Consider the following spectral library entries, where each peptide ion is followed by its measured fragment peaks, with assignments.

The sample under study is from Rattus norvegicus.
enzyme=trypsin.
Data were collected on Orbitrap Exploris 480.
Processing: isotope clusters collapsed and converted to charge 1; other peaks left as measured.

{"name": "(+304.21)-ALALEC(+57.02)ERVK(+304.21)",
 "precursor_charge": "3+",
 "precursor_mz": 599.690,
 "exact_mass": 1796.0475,
 "peaks": {"110.067": 16, "110.071": 999, "136.075": 21, "147.112": 19, "167.092": 39, "171.076": 29, "195.087": 81, "197.103": 67, "221.129": 18, "225.098": 58, "227.074": 14, "227.084": 92, "228.097": 20, "230.170": 109, "233.181": 14, "266.124": 31, "282.119": 29, "296.197": 14, "305.214": [120, "tag ion"], "323.224": 54, "348.257": [31, "a1"], "376.250": [179, "b1"], "394.372": 18, "407.260": 21, "425.238": 33, "427.773": 21, "440.253": 72, "451.319": [233, "y1"], "457.210": 22, "489.334": [226, "b2"], "514.313": 28, "519.306": 46, "528.311": 36, "532.376": [27, "a3"], "556.821": 114, "559.369": 24, "560.371": [517, "b3"], "583.336": 18, "586.313": 13, "592.341": 73, "593.681": [21, "prec-H2O^3+"], "606.377": 22, "614.382": 204, "673.456": [197, "b4"], "685.419": 93, "711.406": [19, "y9^2+"], "723.378": 22, "730.477": 107, "742.440": 367, "746.926": 24, "787.498": 23, "803.529": 18, "813.514": 51, "831.524": 115, "879.501": 45, "882.535": 34, "890.562": 29, "900.547": 86, "918.552": 86, "975.686": 15, "1038.543": 14, "1112.644": 16, "1124.597": [31, "y6"], "1640.924": 68}}
Chance of being right: 0.95

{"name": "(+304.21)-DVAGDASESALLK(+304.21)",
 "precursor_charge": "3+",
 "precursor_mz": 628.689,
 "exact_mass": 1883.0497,
 "peaks": {"110.071": 141, "136.075": 248, "151.002": 71, "177.985": 64, "178.053": 215, "184.314": 60, "199.071": 174, "210.025": 183, "227.081": 314, "230.170": 179, "286.103": 248, "295.676": 67, "302.571": 68, "305.213": [189, "tag ion"], "306.277": 66, "333.845": 58, "354.540": 57, "354.811": 59, "372.527": 66, "382.218": 63, "417.219": 185, "420.240": [117, "b1"], "450.320": 63, "451.319": [999, "y1"], "451.729": 82, "519.309": [163, "b2"], "531.760": 61, "560.607": 59, "563.410": 64, "564.402": [517, "y2"], "578.037": 63, "590.346": [285, "b3"], "619.337": 101, "632.366": 82, "647.369": [69, "b4"], "656.410": 216, "677.487": [143, "y3"], "733.767": 66, "762.395": [745, "b5"], "833.430": [478, "b6"], "902.453": [143, "b7-H2O"], "1723.926": 71}}
Chance of being right: 0.99

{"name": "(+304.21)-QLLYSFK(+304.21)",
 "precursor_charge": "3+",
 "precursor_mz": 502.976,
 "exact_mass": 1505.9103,
 "peaks": {"115.767": 197, "117.057": 55, "120.081": [247, "imm F"], "136.075": [589, "imm Y"], "151.133": 479, "156.149": 125, "159.091": 999, "165.149": 90, "170.060": 165, "173.146": 439, "187.086": 113, "187.162": 224, "195.160": 180, "207.113": 62, "227.081": 406, "230.169": 104, "233.180": 36, "248.193": 78, "256.107": 45, "276.216": 75, "305.214": [343, "tag ion"], "320.224": 44, "322.240": 55, "323.225": 73, "330.131": 86, "337.649": 44, "338.644": 48, "346.162": 87, "348.257": 71, "362.235": 113, "365.668": 125, "378.259": 56, "379.262": 464, "388.287": 212, "390.302": 35, "394.670": 61, "405.315": 35, "418.298": 88, "433.272": [502, "b1"], "445.565": 41, "450.204": 43, "451.319": [668, "y1"], "468.132": 66, "474.264": 36, "505.238": 162, "517.363": 139, "520.319": 157, "546.356": [607, "b2"], "548.314": 81, "576.382": 62, "598.388": [95, "y2"], "630.448": 60, "631.351": 144, "649.362": 280, "659.439": [242, "b3"], "685.420": [109, "y3"], "691.319": 74, "701.486": 54, "720.432": 41, "734.416": 74, "748.430": 128, "787.565": 69, "819.465": 84, "848.482": [59, "y4"]}}
Chance of being right: 0.99